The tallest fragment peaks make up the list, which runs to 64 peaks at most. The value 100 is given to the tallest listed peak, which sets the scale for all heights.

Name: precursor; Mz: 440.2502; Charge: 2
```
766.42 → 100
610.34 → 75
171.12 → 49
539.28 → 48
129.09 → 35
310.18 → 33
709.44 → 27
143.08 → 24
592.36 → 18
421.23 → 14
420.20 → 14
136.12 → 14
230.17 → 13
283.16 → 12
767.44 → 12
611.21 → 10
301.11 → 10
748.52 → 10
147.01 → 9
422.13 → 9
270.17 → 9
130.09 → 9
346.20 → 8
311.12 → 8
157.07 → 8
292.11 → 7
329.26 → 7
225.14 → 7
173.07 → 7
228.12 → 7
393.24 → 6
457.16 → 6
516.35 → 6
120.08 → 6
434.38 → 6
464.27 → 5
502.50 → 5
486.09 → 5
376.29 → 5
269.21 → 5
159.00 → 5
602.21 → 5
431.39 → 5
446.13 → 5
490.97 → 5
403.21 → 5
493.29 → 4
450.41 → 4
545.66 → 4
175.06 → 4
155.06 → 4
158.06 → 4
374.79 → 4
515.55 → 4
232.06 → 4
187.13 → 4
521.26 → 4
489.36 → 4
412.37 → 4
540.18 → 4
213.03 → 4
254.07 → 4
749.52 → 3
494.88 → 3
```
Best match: IGVATQYK
Assignment confidence: 0.99
Mods: none | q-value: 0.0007 | Measured neutral mass: 878.486 Da | Stretches of unproven order: T5-Q6
Fragment ions:
- y1-H2O, 129.09
- imm Y, 136.12
- a2, 143.08
- y1, 147.01
- b2, 171.12
- b3, 270.17
- y2, 310.18
- y6-H2O++, 346.20
- y3-H2O, 420.20
- y3-NH3, 421.23
- y4-H2O, 521.26
- y4, 539.28
- y4 13C, 540.18
- y5-H2O, 592.36
- y5, 610.34
- y5 13C, 611.21
- y6, 709.44
- y7, 766.42
- y7 13C, 767.44

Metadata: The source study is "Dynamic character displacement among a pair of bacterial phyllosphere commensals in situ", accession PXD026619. Organisms in this study: Rhizobium sp. Leaf68 and Sphingomonas sp. Leaf257. Protease for the digest: trypsin. The fragmentation method was HCD, and the measurements were made on Orbitrap Fusion. Low-resolution MS/MS; allow 0.5 m/z on fragment masses.